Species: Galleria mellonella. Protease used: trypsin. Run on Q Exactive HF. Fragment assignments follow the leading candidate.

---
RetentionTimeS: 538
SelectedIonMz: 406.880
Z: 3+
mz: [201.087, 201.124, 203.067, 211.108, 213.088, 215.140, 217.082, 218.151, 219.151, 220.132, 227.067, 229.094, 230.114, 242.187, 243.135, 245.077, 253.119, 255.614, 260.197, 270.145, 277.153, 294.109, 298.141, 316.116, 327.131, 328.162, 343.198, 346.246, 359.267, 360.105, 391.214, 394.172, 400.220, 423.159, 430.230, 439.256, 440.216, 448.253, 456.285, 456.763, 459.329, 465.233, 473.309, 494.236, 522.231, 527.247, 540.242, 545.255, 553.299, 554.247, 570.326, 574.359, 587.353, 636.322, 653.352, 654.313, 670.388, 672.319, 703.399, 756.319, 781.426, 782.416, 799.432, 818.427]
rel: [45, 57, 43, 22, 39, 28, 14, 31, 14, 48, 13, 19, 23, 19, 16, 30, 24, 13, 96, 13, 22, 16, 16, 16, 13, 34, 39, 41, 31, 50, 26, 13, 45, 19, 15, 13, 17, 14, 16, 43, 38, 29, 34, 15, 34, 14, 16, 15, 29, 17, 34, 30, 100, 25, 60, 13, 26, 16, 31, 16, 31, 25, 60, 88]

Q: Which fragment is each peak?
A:
218.15,y2 +AK
346.25,y3 +K
459.33,y4 +I
574.36,y5 +D
703.40,y6 +E
818.43,y7 +D
201.12,b2 +SI
343.20,y6-H2O^2
465.23,y8-H2O^2
316.12,internal AED
360.11,internal DED

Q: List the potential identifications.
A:
1. SIAEDEDIKAK (near certain)

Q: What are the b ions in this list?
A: b2.